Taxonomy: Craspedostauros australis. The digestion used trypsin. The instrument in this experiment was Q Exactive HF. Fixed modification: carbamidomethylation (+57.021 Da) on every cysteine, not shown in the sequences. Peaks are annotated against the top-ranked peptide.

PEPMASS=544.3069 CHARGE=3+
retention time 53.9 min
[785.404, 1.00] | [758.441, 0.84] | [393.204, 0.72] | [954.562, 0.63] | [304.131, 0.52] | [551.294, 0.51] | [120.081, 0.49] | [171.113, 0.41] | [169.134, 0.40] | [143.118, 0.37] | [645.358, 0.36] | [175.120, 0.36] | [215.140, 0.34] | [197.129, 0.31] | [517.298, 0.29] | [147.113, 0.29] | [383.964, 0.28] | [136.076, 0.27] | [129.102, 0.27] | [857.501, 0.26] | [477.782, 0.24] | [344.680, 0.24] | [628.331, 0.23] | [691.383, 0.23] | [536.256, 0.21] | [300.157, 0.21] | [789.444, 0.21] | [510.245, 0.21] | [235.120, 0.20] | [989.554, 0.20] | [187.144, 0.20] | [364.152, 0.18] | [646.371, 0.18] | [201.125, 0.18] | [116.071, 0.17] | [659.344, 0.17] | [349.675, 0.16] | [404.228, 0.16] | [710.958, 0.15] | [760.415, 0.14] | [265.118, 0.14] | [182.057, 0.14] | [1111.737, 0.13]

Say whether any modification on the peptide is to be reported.
Modifications to report: none.

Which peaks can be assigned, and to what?
y1 +K	147.113
y4 +EQL	517.298
y5 +Q	645.358
y6 +L	758.441
y7 +V	857.501
y8 +P	954.562
y8^2+	477.782
b2 +VA	171.113
b3 +E	300.157
y1-H2O	129.102
y5-NH3	628.331
b6-H2O	659.344
a2	143.118
AEY internal	364.152
Y immonium	136.076

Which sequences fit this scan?
VAEYLTPVLQEQLK
Confidence: 99%

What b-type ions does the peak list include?
b2 and b3.